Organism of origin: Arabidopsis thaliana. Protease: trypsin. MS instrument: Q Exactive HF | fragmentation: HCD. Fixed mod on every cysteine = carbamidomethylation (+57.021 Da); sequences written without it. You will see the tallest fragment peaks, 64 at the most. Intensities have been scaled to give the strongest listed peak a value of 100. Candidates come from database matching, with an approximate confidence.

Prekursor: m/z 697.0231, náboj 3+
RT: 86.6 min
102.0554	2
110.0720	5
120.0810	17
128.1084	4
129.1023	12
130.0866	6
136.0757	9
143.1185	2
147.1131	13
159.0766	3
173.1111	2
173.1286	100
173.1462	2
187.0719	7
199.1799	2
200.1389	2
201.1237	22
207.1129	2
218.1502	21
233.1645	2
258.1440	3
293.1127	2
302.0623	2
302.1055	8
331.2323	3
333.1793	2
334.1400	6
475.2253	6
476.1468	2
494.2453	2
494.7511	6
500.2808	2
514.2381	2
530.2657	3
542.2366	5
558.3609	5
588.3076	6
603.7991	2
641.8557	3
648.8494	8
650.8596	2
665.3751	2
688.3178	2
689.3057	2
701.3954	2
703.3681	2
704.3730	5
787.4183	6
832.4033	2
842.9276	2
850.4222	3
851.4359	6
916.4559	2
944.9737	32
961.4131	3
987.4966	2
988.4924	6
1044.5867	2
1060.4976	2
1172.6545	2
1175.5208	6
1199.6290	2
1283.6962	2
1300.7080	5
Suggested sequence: SIGEECIQEDELKNLLAK
Assignment confidence: very strong
Modified residues: only the fixed ones
Error: +3.1 ppm
Share of listed intensity explained: 60%
Order not fixed by the main ion series: S1-I2, C6-I7, E9-K13, N14-L15
Fragment ions: 102.0554 -> imm E, 129.1023 -> y1-H2O, 130.0866 -> y1-NH3, 147.1131 -> y1, 173.1286 -> a2, 200.1389 -> y2-H2O, 201.1237 -> b2, 218.1502 -> y2, 258.1440 -> b3, 331.2323 -> y3, 476.1468 -> int. GEEC, 558.3609 -> y5, 641.8557 -> y11-H2O 2+, 650.8596 -> y11 2+, 787.4183 -> y13 2+, 842.9276 -> y14-H2O 2+, 916.4559 -> y15 2+, 944.9737 -> y16 2+, 1172.6545 -> y10, 1283.6962 -> y11-NH3, 1300.7080 -> y11
Looks chimeric with: DAFAHFGDVVDAK (2+), giving 187.0719 -> b2, 333.1793 -> y3, 334.1400 -> b3, 542.2366 -> b5, 689.3057 -> b6, 703.3681 -> y7, 987.4966 -> y9